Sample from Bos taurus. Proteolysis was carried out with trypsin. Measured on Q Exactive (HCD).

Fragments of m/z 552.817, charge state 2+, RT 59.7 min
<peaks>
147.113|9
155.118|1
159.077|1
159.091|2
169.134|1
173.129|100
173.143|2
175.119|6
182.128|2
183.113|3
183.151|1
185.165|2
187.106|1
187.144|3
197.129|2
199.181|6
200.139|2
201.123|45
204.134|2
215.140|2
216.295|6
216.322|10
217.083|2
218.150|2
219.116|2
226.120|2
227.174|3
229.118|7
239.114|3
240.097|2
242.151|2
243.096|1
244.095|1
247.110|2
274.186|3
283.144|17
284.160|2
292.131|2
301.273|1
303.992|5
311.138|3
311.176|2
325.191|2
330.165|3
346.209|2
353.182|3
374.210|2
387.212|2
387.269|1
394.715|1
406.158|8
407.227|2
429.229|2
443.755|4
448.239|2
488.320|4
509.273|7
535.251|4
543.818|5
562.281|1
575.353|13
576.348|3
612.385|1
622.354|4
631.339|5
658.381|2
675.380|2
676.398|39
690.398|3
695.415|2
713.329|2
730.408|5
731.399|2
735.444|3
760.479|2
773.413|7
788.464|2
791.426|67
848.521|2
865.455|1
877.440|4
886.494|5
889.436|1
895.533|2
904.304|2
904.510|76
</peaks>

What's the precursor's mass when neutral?
1103.619 Da, the result of (m/z minus 1.00728) times 2.

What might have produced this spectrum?
SIIDTSTIVR - confident, 99%

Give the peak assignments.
[(173.129, "a2"), (175.119, "y1"), (183.113, "b2-H2O"), (187.144, "int TI-CO"), (197.129, "int TI-H2O"), (199.181, "int II-CO"), (201.123, "b2"), (215.140, "int TI"), (217.083, "int DT"), (227.174, "int II"), (229.118, "int ID"), (274.186, "y2"), (330.165, "int IDT"), (387.212, "y7-H2O^2"), (387.269, "y3"), (429.229, "b4"), (443.755, "y8-H2O^2"), (488.320, "y4"), (543.818, "parent-H2O^2"), (575.353, "y5"), (658.381, "y6-H2O"), (676.398, "y6"), (773.413, "y7-H2O"), (791.426, "y7"), (886.494, "y8-H2O"), (904.510, "y8")]

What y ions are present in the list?
y1, y2, y3, y4, y5, y6, y7 and y8.